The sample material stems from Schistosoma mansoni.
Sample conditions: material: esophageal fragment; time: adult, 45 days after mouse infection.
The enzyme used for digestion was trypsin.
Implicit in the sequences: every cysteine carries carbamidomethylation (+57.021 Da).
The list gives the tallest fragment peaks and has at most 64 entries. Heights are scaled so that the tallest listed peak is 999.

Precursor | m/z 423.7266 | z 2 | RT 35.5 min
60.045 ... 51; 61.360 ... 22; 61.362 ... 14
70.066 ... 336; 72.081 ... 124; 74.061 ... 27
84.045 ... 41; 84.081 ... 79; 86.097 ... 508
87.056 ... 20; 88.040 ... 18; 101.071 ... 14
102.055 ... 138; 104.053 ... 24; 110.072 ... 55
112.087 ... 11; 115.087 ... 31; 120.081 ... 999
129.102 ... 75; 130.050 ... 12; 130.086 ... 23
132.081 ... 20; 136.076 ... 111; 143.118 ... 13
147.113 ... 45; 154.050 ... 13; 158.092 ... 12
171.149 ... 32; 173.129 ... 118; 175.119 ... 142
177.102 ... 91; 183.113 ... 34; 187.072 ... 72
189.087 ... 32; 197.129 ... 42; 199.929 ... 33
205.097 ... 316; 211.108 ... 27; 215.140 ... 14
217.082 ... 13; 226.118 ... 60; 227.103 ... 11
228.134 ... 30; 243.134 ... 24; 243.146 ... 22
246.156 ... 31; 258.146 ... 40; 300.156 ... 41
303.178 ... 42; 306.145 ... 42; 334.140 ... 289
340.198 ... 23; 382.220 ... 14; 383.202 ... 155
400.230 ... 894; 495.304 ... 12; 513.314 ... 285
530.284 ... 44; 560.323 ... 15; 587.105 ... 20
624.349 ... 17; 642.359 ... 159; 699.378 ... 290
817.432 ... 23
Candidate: FGELPGAR
Match confidence: 99%
PTMs: none | Share of listed intensity explained: 79% | Cleavages seen: 7 of 7 | Protein match: Proline--tRNA ligase (A0A3Q0KMZ1) | Precursor neutral mass: 845.439 Da | Residues the ladder does not order: none
Marked peaks: Imm-P = 70.066; Imm-E-H2O = 84.045; Imm-L/I = 86.097; Imm-E = 102.055; Imm-R-NH3 = 112.087; Imm-F = 120.081; y1-NH3 = 158.092; y1 = 175.119; a2 = 177.102; GE internal = 187.072; b2 = 205.097; EL-CO internal = 215.140; PGA internal = 226.118; EL internal = 243.134; y2 = 246.156; GEL internal = 300.156; y3 = 303.178; a3 = 306.145; b3 = 334.140; y4-H2O = 382.220; y4-NH3 = 383.202; y4 = 400.230; y5 = 513.314; y6-H2O = 624.349; y6 = 642.359; y7 = 699.378